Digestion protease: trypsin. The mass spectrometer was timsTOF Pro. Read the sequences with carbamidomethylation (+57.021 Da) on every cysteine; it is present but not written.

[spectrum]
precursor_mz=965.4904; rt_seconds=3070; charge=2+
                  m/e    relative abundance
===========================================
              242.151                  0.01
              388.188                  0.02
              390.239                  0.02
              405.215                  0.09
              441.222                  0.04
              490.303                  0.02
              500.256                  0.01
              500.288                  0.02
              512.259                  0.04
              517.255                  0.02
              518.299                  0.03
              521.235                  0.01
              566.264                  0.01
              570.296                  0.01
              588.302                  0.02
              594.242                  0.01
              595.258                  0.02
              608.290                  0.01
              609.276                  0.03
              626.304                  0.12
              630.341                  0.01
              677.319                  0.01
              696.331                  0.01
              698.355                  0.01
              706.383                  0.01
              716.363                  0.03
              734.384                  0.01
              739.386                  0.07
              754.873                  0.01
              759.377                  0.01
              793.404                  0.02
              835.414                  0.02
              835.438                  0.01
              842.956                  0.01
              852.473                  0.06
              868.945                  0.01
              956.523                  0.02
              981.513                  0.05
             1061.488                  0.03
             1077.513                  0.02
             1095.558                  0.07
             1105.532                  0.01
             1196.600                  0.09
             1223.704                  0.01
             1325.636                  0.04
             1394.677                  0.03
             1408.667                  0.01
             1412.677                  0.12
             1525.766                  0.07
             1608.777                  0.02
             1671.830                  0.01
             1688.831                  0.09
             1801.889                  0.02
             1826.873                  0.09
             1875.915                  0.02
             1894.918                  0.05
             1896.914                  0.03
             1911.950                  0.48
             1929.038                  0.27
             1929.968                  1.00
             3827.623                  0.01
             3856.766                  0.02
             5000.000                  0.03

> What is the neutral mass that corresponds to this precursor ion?
It comes to 1928.966 Da, via (m/z − 1.00728) × 2.

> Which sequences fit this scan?
QLYLSETNELINAHER (confident)

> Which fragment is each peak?
441.22: y3, 512.26: y4, 626.30: y5, 739.39: y6, 852.47: y7, 981.51: y8, 1095.56: y9, 1196.60: y10, 1325.64: y11, 1412.68: y12, 1525.77: y13, 1688.83: y14, 242.15: b2, 405.22: b3, 518.30: b4, 835.41: b7, 608.29: y5-18, 609.28: y5-17, 835.44: y7-17, 1394.68: y12-18, 754.87: y13-17^2+, 388.19: b3-17, 500.29: b4-18, 588.30: b5-17, 716.36: b6-18, 1061.49: b9-17, 490.30: a4, 1929.97: prec, 390.24: internal LYL

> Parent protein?
Midasin (EDS130_LOCUS24149, A0A814UUD1, Adineta ricciae), residues 1105 to 1120; number of other genes with the same peptide: 9.

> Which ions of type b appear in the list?
b2, b3, b4 and b7.

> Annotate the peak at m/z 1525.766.
m/z 1525.766 = y13; the last 13 residues (LSETNELINAHER), charge 1+.

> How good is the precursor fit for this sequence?
The computed m/z is 965.4869; the error is therefore +3.6 ppm.